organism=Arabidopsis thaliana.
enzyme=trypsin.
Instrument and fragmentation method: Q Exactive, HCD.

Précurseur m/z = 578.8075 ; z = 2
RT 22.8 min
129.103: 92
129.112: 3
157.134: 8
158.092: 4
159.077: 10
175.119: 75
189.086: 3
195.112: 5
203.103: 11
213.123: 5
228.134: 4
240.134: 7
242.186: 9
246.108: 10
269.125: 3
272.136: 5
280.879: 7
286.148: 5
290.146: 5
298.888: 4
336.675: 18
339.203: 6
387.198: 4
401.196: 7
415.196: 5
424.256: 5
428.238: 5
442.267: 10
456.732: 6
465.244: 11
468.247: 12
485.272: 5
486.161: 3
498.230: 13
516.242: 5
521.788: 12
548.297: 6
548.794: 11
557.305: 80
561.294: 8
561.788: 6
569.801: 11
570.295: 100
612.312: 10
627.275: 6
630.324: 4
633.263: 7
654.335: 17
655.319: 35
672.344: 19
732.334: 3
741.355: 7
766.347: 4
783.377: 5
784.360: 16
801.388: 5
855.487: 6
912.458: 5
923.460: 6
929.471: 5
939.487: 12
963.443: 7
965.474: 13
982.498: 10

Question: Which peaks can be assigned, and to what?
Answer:
m/z 175.119: y1 +R
m/z 290.146: y2 +D
m/z 672.344: y5 +PER
m/z 336.675: y5++
m/z 801.388: y6 +E
m/z 401.196: y6++
m/z 929.471: y7 +K
m/z 465.244: y7++
m/z 521.788: y8++ +L
m/z 228.134: b2 +(carb)-AL
m/z 485.272: b4 +KE
m/z 982.498: b8
m/z 158.092: y1-NH3
m/z 272.136: y2-H2O
m/z 428.238: y3-H2O
m/z 654.335: y5-H2O
m/z 655.319: y5-NH3
m/z 783.377: y6-H2O
m/z 784.360: y6-NH3
m/z 912.458: y7-NH3
m/z 456.732: y7-NH3++
m/z 339.203: b3-NH3
m/z 468.247: b4-NH3
m/z 965.474: b8-NH3
m/z 569.801: parent-H2O++
m/z 570.295: parent-NH3++
m/z 242.186: int. LK
m/z 498.230: int. PERD

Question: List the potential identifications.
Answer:
1. (carb)-ALKEPERDR: highly likely, 85%

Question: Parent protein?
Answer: Large ribosomal subunit protein uL11z (RPL12A, P50883), residues 85 to 93 (not unique: other genes encoding it, 2).

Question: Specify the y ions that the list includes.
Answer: y1, y2, y5, y6, y7 and y8.